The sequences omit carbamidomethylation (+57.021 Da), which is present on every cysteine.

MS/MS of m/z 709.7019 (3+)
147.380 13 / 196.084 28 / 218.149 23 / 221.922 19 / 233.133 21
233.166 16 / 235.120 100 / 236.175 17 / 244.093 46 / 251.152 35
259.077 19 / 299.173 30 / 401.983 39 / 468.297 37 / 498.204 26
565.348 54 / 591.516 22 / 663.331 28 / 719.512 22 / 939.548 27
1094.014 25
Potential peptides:
- LGQM[Oxidation]LSIQDDAFINPHLAK (very likely, 90%)
Modified residues: oxidation on M4
Molecular formula: C94H151N25O29S
Calculated monoisotopic mass: 2126.0830 Da
Mass error: +0.4 ppm
Observed mass: 2126.084 Da
Ion assignments: [(565.348, "y5"), (468.297, "y4"), (299.173, "b3"), (939.548, "y8"), (218.149, "y2")]

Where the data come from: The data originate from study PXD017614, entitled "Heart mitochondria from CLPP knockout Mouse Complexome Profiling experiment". The sample material stems from Mus musculus. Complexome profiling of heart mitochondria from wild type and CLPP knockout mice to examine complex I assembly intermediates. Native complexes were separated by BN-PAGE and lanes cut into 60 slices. Recorded for this sample: material: heart mitochondria; extract: digitonin, BN-PAGE gel slices. Protein digestion was performed with trypsin. Spectrometer: Q Exactive. The software merged each recognised isotope cluster into one peak at charge 1.